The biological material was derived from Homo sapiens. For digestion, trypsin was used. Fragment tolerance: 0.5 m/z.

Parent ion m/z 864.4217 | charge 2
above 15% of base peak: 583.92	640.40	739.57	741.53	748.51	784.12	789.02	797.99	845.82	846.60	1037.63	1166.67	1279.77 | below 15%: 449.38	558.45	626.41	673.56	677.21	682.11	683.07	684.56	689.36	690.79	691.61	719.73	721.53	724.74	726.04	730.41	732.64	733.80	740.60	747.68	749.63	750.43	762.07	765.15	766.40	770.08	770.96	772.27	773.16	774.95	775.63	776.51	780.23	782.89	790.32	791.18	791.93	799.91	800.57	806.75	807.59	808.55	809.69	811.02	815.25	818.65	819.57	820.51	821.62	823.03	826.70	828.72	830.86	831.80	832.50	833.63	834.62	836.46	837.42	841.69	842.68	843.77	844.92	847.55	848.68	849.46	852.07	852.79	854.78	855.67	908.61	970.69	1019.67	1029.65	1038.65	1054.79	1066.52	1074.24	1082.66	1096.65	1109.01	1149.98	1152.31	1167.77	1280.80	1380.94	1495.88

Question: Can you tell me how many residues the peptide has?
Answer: A total of 15 residues.

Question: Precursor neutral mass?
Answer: By the relation M = (m/z − 1.00728) × 2, M is 1726.829 Da.

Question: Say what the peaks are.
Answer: 449.38 [y4+] | 820.51 [y7+ +EEI] | 807.59 [b7+] | 908.61 [b8+ +T] | 1037.63 [b9+ +E] | 1166.67 [b10+ +E] | 583.92 [b10++] | 1279.77 [b11+ +I] | 640.40 [b11++] | 1380.94 [b12+ +T] | 1495.88 [b13+ +D] | 748.51 [b13++] | 797.99 [b14++ +V] | 1019.67 [b9-H2O+] | 739.57 [b13-H2O++] | 789.02 [b14-H2O++] | 808.55 [b7+ iso1] | 821.62 [y7+ iso1] | 1038.65 [b9+ iso1] | 1167.77 [b10+ iso1] | 1280.80 [b11+ iso1]

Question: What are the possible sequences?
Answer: LQVEHTVTEEITDVD - 99%